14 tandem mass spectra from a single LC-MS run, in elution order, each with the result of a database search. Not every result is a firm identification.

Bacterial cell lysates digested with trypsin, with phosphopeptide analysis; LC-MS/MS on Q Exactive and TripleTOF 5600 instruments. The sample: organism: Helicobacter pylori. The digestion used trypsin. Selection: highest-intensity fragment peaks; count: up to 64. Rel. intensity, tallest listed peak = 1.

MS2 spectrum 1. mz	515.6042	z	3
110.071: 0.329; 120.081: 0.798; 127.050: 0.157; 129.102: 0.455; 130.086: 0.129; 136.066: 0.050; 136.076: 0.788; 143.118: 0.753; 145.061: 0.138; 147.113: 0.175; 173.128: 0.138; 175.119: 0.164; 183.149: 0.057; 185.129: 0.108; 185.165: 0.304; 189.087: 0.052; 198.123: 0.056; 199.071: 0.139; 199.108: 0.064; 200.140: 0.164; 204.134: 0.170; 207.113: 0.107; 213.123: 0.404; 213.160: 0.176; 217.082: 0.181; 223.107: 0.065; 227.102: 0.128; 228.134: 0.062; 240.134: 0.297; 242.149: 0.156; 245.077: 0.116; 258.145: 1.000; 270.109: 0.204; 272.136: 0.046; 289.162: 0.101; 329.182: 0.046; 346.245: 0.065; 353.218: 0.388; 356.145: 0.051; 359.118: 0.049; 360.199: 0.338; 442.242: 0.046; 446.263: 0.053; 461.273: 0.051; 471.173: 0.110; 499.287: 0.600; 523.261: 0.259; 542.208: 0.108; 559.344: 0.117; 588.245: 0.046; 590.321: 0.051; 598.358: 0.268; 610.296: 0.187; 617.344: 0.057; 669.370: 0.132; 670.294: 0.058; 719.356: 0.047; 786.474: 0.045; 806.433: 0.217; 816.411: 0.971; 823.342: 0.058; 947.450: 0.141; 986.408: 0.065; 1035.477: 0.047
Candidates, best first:
* [+57.0215]-LSIQVMPEEDAKK: 75%
Observed mass: 1543.791 Da
Interpreted peaks: 258.145: b2 | 816.411: y7 | 143.118: a1 | 499.287: b4 | 129.102: y1-H2O | 353.218: b3-H2O | 240.134: b2-H2O | 598.358: b5 | 147.113: y1 | 947.450: y8 | 130.086: y1-NH3 | 471.173: int. PEED | 542.208: int. PEEDA | 346.245: y3 | 461.273: y4 | 356.145: int. PEE | 719.356: y6 | 329.182: int. SIQ

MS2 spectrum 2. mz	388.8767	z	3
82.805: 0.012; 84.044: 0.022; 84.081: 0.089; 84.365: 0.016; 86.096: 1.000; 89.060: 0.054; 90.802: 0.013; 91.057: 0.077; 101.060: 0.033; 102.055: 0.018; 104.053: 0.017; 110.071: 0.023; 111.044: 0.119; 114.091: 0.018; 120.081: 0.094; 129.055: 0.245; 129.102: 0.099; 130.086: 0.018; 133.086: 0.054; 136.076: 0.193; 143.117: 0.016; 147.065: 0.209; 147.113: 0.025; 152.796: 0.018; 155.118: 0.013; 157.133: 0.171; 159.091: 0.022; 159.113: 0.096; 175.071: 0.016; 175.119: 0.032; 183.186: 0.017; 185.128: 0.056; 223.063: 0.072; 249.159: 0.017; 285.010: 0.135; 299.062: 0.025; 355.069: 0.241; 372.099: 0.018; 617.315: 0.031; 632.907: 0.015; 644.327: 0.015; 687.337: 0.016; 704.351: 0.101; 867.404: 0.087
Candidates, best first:
* IAIYSFTH[+57.0215]R: 65%
Observed mass: 1163.608 Da
Interpreted peaks: 86.096: Imm-L/I | 136.076: Imm-Y | 157.133: a2 | 704.351: y5 | 120.081: Imm-F | 867.404: y6 | 185.128: b2 | 175.119: y1 | 617.315: y4 | 110.071: Imm-H

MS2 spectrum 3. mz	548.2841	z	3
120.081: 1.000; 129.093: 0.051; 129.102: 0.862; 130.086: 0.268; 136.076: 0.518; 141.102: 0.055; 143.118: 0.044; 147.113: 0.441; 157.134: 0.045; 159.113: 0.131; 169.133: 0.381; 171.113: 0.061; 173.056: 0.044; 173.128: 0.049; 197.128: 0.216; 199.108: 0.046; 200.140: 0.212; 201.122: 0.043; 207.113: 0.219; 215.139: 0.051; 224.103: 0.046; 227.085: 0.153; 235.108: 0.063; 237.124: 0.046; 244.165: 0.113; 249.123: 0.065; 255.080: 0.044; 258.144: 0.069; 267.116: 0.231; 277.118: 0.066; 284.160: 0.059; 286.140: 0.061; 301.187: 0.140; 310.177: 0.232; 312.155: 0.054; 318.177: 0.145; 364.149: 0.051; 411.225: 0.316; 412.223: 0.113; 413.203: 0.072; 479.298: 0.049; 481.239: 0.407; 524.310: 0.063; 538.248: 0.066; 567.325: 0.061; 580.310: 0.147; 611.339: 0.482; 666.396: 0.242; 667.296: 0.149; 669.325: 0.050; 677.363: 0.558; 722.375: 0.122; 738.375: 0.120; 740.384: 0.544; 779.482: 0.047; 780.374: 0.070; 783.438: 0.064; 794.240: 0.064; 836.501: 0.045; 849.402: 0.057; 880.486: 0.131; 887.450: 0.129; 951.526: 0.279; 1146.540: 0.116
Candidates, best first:
* AKTPVN[+0.9840]GSFESITYK: 90%
Mass error: +3.3 ppm
Observed mass: 1641.830 Da
Interpreted peaks: 120.081: Imm-F | 129.102: y1-H2O | 740.384: y6 | 136.076: Imm-Y | 611.339: y5 | 147.113: y1 | 169.133: int. PV-CO | 411.225: y3 | 130.086: y1-NH3 | 310.177: y2 | 207.113: int. SF-CO | 197.128: int. PV | 200.140: b2 | 301.187: b3 | 887.450: y7 | 722.375: y6-H2O | 738.375: b8-H2O | 1146.540: y10 | 413.203: int. TPVN[+0.9840] | 277.118: int. FE | 249.123: int. FE-CO | 524.310: y4 | 235.108: int. SF | 171.113: int. TP-CO | 284.160: b3-NH3 | 312.155: int. PVN[+0.9840] | 364.149: int. SFE | 215.139: int. IT | 479.298: b5-H2O | 173.128: int. SI-CO | 199.108: int. TP | 173.056: int. N[+0.9840]G | 201.122: int. SI

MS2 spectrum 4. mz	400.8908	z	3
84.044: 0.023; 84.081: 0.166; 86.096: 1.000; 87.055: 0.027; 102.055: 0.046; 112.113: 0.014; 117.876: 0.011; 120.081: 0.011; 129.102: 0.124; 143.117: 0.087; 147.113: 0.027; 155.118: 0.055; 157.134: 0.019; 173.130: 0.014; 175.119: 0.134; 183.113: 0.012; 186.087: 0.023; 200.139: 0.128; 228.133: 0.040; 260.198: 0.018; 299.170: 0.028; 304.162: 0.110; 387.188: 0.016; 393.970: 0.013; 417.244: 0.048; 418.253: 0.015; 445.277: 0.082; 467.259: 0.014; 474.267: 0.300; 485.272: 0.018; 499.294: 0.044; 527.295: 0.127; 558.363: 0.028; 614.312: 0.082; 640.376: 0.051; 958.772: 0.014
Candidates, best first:
* [+57.0215]-GIKEELGLER: 70%
Observed mass: 1199.651 Da
Interpreted peaks: 86.096: Imm-L/I | 474.267: y4 | 84.081: Imm-K-NH3 | 175.119: y1 | 200.139: a2 | 304.162: y2 | 614.312: b5 | 417.244: y3 | 102.055: Imm-E | 228.133: b2 | 87.055: a1 | 84.044: Imm-E-H2O | 485.272: b4 | 387.188: int. KEE | 467.259: b4-H2O

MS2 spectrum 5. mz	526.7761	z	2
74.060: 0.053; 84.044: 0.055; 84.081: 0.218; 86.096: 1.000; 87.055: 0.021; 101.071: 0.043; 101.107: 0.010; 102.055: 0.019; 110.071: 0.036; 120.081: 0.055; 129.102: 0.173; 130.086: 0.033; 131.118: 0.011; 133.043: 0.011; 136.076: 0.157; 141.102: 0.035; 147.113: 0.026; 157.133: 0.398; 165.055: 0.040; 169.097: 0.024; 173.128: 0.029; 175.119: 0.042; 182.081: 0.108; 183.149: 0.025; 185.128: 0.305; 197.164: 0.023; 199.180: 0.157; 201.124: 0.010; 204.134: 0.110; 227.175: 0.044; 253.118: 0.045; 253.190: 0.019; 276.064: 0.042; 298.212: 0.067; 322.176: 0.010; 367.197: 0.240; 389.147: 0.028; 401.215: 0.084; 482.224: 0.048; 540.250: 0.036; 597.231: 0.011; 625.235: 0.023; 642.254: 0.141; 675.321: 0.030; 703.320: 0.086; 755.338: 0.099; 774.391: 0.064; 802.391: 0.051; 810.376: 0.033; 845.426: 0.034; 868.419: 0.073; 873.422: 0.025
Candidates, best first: unknown
Observed mass: 1051.538 Da

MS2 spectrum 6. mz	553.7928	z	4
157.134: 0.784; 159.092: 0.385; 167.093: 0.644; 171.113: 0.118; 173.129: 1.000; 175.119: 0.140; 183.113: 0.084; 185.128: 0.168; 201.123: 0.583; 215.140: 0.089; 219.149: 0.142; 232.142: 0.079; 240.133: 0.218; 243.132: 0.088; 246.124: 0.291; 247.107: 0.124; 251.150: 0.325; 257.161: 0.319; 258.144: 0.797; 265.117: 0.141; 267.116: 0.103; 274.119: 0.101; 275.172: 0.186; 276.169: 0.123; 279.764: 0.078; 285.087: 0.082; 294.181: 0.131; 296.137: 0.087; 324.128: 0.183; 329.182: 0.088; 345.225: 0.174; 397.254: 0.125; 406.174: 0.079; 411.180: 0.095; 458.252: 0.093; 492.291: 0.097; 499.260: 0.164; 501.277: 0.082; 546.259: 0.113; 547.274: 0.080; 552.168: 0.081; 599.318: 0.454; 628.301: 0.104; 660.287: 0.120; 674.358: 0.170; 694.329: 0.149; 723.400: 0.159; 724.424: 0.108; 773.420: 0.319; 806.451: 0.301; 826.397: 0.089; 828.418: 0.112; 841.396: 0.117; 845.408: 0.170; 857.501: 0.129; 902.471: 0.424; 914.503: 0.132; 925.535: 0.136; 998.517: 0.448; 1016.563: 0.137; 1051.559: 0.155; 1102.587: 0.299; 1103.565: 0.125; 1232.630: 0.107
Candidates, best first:
* H[+57.0215]EKNGAFVGISLEVGRADQK: 20%
* [+57.0215]-HEKNGAFVGISLEVGRADQK: 10%
* HE[+57.0215]KNGAFVGISLEVGRADQK: 5%
Observed mass: 2211.142 Da
Interpreted peaks (first sequence): 258.144: y2-NH3 | 167.093: a1 | 902.471: y8 | 257.161: y2-H2O | 773.420: y7 | 1102.587: y10 | 275.172: y2 | 324.128: b2 | 674.358: y6 | 694.329: b6 | 841.396: b7 | 296.137: a2 | 547.274: b10-NH3²⁺

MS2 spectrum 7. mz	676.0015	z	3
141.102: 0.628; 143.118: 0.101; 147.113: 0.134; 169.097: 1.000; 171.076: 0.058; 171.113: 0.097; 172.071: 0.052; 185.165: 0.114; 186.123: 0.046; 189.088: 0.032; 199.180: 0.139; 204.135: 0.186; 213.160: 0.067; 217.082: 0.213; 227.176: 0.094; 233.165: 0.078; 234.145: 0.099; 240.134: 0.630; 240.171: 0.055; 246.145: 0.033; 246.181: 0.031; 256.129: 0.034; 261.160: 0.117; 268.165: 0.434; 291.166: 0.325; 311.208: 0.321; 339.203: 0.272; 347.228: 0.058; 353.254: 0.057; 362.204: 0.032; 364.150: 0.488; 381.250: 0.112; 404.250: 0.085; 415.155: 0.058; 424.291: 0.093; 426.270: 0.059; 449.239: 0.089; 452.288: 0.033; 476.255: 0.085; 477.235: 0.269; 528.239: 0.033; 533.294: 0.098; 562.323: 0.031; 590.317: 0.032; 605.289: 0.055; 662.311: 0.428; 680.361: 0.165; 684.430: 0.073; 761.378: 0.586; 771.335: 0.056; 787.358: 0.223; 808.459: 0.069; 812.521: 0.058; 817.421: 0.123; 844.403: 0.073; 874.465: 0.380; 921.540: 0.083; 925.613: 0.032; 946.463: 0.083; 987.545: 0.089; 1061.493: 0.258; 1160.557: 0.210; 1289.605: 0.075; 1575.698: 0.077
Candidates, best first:
* APAVLGNNEVDEHFELSK[+57.0215]: 55%
* APAVLGNNEVDEHFE[+57.0215]LSK: 15%
Observed mass: 2024.983 Da
Interpreted peaks (first sequence): 169.097: b2 | 240.134: b3 | 141.102: a2 | 268.165: int. PAV | 291.166: y2 | 311.208: a4 | 339.203: b4 | 477.235: int. FELS | 1061.493: y8 | 1160.557: y9 | 204.135: y1 | 680.361: y5 | 817.421: y6 | 185.165: int. VL-CO | 381.250: int. PAVL | 143.118: int. AV-CO | 533.294: y4 | 171.113: int. AV | 424.291: a5 | 404.250: y3 | 946.463: y7 | 1289.605: y10 | 844.403: y14²⁺ | 213.160: int. VL | 415.155: int. GNNE | 172.071: int. GN | 186.123: y1-H2O | 452.288: b5

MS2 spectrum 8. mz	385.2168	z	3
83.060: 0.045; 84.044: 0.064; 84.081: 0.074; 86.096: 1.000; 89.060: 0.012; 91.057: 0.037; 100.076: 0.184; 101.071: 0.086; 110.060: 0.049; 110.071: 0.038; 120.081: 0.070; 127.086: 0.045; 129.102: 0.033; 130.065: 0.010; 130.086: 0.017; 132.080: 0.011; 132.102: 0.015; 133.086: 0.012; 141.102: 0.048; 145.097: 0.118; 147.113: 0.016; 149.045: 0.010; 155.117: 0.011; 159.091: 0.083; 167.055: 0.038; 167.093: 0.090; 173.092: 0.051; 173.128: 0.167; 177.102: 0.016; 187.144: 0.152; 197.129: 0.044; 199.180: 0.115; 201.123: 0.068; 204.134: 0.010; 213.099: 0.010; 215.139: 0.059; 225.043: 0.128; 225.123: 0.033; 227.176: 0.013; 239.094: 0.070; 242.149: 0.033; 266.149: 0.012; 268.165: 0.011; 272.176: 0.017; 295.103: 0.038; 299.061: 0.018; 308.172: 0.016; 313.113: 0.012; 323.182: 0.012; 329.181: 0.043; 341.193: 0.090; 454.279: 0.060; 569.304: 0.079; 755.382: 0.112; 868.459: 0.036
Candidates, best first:
* ATLLWDLH[+57.0215]K: 75%
Observed mass: 1152.629 Da
Interpreted peaks: 86.096: Imm-L/I | 187.144: int. TL-CO | 145.097: a2 | 199.180: int. LL-CO | 755.382: y5 | 341.193: y2 | 159.091: Imm-W | 569.304: y4 | 84.081: Imm-K-NH3 | 454.279: y3 | 215.139: int. TL | 173.092: b2 | 197.129: int. TL-H2O | 110.071: Imm-H | 868.459: y6 | 129.102: y1-H2O | 130.086: y1-NH3 | 147.113: y1 | 308.172: int. LH[+57.0215] | 227.176: int. LL | 323.182: y2-H2O | 268.165: b3-H2O

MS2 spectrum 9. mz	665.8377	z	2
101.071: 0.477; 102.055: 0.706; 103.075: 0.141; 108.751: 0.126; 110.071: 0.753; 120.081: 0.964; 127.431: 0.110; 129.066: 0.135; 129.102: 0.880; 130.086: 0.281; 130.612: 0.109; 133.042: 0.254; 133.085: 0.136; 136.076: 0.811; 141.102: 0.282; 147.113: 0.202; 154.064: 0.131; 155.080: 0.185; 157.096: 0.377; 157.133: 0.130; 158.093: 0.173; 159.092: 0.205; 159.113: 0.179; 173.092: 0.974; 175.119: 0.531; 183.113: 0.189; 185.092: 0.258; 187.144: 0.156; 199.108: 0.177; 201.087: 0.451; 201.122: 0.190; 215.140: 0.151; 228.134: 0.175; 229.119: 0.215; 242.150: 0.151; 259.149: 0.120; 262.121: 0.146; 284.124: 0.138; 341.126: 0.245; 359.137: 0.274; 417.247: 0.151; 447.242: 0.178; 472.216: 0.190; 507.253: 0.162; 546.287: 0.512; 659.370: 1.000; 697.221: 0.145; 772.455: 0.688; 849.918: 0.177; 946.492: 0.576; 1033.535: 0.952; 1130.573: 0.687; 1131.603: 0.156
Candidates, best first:
* AEPSM[+57.0215]IVELER: 65%
Observed mass: 1329.661 Da
Interpreted peaks: 173.092: a2 | 1033.535: y8 | 102.055: Imm-E | 946.492: y7 | 175.119: y1 | 546.287: y4 | 201.087: b2 | 158.093: y1-NH3 | 417.247: y3

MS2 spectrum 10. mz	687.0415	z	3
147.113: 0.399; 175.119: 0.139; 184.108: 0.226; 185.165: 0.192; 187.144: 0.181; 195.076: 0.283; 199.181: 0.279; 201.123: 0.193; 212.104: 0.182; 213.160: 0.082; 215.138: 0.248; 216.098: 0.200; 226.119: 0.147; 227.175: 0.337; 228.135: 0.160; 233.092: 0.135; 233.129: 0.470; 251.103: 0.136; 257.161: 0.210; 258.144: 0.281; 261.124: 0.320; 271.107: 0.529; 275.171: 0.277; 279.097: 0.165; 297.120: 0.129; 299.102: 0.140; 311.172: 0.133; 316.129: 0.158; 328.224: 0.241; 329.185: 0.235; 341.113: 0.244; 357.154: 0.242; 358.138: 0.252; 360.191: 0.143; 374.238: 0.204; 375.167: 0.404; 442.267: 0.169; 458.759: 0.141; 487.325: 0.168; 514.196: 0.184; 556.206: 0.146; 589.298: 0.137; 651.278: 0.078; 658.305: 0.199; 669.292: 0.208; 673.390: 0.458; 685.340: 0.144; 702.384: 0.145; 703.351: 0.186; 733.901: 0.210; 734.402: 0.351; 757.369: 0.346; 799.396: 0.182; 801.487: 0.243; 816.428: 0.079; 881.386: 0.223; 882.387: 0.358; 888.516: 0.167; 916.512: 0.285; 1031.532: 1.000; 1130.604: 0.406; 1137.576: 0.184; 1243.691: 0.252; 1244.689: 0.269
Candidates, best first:
* NPYNTLILVN[+0.9840]DKGEIVQK: 99%
Mass error: +1.4 ppm
Observed mass: 2058.103 Da
Interpreted peaks: 1031.532: y9 | 233.129: int. PY-CO | 673.390: y6 | 1130.604: y10 | 375.167: b3 | 147.113: y1 | 227.175: int. LI | 261.124: int. PY | 916.512: y8 | 195.076: b2-NH3 | 258.144: y2-NH3 | 199.181: int. LI-CO | 275.171: y2 | 1244.689: y11 iso1 | 358.138: b3-NH3 | 1243.691: y11 | 215.138: int. TL | 801.487: y7 | 357.154: b3-H2O | 328.224: int. TLI | 329.185: int. NTL | 184.108: a2 | 257.161: y2-H2O | 374.238: y3 | 216.098: int. NT | 185.165: int. LV-CO | 212.104: b2 | 799.396: b7-NH3 | 187.144: int. TL-CO | 442.267: int. NTLI | 487.325: y4 | 228.135: int. VQ | 702.384: int. PYNTLI | 458.759: y8²⁺ | 589.298: int. PYNTL | 311.172: int. NTL-H2O | 213.160: int. LV | 816.428: b7

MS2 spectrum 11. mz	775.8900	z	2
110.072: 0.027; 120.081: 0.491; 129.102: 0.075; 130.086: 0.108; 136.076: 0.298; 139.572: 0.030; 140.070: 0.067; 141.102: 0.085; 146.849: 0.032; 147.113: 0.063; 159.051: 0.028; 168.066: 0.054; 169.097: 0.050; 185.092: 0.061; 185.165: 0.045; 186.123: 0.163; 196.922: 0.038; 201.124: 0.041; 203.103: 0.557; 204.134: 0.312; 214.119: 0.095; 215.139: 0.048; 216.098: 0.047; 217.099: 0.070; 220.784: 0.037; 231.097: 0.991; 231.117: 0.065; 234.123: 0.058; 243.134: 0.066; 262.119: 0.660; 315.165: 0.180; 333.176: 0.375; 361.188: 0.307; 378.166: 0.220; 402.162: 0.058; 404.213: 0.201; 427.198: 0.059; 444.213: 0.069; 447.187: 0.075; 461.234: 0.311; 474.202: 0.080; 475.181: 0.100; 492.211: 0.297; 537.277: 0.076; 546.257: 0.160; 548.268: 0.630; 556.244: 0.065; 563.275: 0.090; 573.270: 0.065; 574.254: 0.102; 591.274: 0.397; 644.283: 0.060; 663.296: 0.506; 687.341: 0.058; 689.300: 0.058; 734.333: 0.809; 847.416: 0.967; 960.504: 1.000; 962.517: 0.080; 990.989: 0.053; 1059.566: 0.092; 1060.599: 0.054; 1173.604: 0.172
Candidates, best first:
* TEFNVILADSGAE[+57.0215]K: 70%
Observed mass: 1549.765 Da
Interpreted peaks: 960.504: y9 | 231.097: b2 | 847.416: y8 | 734.333: y7 | 262.119: int. FN | 548.268: y5 | 203.103: a2 | 663.296: y6 | 120.081: Imm-F | 591.274: b5 | 333.176: y2 | 461.234: y4 | 361.188: int. FNV | 492.211: b4 | 378.166: b3 | 404.213: y3 | 315.165: y2-H2O | 1173.604: y11 | 186.123: int. NV-CO | 130.086: y1-NH3 | 574.254: b5-NH3 | 475.181: b4-NH3 | 214.119: int. NV | 1059.566: y10 | 474.202: b4-H2O | 129.102: y1-H2O | 444.213: y4-NH3 | 573.270: b5-H2O | 147.113: y1 | 402.162: int. SGAE[+57.0215] | 687.341: b6-NH3 | 234.123: int. FN-CO | 216.098: int. SGA

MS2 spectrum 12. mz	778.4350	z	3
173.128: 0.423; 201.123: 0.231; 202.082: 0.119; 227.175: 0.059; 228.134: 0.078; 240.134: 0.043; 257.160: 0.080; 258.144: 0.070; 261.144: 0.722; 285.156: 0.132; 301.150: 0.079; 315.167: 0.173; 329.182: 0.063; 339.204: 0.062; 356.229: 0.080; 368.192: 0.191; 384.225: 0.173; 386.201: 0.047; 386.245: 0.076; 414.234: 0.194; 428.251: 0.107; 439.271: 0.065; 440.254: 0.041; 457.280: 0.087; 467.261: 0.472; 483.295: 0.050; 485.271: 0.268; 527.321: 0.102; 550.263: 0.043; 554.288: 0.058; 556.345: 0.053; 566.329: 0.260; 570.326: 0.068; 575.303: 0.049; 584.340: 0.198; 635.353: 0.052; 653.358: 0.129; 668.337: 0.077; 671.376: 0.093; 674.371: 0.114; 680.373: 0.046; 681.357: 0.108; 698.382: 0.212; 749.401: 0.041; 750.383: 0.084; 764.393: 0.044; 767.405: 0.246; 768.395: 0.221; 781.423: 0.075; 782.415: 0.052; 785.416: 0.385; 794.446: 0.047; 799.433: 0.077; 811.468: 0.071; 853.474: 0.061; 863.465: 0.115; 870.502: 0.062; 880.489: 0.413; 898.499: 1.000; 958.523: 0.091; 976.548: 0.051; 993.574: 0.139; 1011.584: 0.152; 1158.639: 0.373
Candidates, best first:
* QVIDKNEQAIIFVPTRANFK at M+2: 25%
* QVLDKNEQAIIFVPTRANFK at M+2: 25%
Observed mass: 2332.283 Da (M+2 peak)
Interpreted peaks (first sequence): 566.329: b5-H2O | 698.382: b6 | 584.340: b5 | 681.357: b6-NH3 | 228.134: b2 | 556.345: a5 | 680.373: b6-H2O | 240.134: y4²⁺

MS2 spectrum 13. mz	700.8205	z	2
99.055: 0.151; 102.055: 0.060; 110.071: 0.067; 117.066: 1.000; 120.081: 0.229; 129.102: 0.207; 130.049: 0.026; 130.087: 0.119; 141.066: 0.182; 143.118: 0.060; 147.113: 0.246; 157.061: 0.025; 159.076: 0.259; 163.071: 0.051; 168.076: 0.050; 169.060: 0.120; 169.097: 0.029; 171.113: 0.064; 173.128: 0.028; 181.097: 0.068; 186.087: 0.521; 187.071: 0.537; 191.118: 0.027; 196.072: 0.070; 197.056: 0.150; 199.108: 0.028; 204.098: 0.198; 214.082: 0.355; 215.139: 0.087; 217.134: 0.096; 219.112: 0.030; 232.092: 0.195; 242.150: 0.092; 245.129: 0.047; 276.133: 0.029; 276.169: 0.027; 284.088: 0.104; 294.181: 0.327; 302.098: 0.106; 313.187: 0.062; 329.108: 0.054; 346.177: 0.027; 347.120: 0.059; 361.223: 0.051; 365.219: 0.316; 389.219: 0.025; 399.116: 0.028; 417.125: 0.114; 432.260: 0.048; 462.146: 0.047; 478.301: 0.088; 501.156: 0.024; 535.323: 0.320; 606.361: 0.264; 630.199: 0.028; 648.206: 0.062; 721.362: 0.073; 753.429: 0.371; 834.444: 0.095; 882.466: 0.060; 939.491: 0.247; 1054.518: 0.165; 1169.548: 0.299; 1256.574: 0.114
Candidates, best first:
* [+57.0215]-SSDDGEFAGLAFK: 85%
Mass error: +0.6 ppm
Observed mass: 1399.626 Da
Interpreted peaks: 117.066: a1 | 187.071: int. GE | 753.429: y7 | 214.082: b2-H2O | 294.181: y2 | 535.323: y5 | 365.219: y3 | 1169.548: y11 | 606.361: y6 | 159.076: int. GE-CO | 939.491: y9 | 147.113: y1 | 120.081: Imm-F | 129.102: y1-H2O | 204.098: a2 | 232.092: b2 | 1054.518: y10 | 169.060: int. GE-H2O | 130.087: y1-NH3 | 417.125: int. DDGE | 1256.574: y12 | 302.098: int. DGE | 284.088: int. DGE-H2O | 242.150: int. AGL | 478.301: y4 | 171.113: int. GL | 313.187: int. AGLA | 648.206: b6 | 882.466: y8 | 102.055: Imm-E | 143.118: int. GL-CO | 347.120: b3 | 329.108: b3-H2O | 462.146: b4 | 219.112: int. FA | 276.133: int. FAG | 630.199: b6-H2O | 191.118: int. FA-CO | 276.169: y2-H2O | 389.219: int. FAGL | 501.156: b5-H2O

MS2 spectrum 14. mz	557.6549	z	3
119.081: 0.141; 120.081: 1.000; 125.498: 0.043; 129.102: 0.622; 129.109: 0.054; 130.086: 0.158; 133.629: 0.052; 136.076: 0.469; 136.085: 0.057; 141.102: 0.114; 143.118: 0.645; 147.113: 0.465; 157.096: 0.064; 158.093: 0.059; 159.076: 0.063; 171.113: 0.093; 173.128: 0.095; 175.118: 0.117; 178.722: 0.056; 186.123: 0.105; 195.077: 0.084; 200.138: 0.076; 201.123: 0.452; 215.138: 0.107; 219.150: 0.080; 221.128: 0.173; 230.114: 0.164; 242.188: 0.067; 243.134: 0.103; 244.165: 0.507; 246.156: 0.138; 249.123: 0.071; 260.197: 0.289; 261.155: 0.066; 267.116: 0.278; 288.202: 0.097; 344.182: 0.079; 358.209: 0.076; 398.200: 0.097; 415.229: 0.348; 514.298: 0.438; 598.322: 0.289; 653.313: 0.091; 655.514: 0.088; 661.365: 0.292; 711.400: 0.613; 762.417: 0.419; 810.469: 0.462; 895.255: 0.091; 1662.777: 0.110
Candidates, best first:
* [+57.0215]-KLSPDLVVTFVGNPK: 50%
* KLSPD[+57.0215]LVVTFVGNPK: 10%
* K[+57.0215]LSPDLVVTFVGNPK: 10%
Observed mass: 1669.943 Da
Interpreted peaks (first sequence): 120.081: Imm-F | 129.102: y1-H2O | 711.400: b6 | 244.165: y2 | 147.113: y1 | 810.469: b7 | 201.123: int. LS | 514.298: y5 | 762.417: y7 | 415.229: y4 | 661.365: y6 | 598.322: b5 | 221.128: int. TF-CO | 130.086: y1-NH3 | 141.102: b2-H2O²⁺ | 186.123: b1 | 398.200: y4-NH3 | 173.128: int. LS-CO | 358.209: y3 | 249.123: int. TF | 157.096: int. VG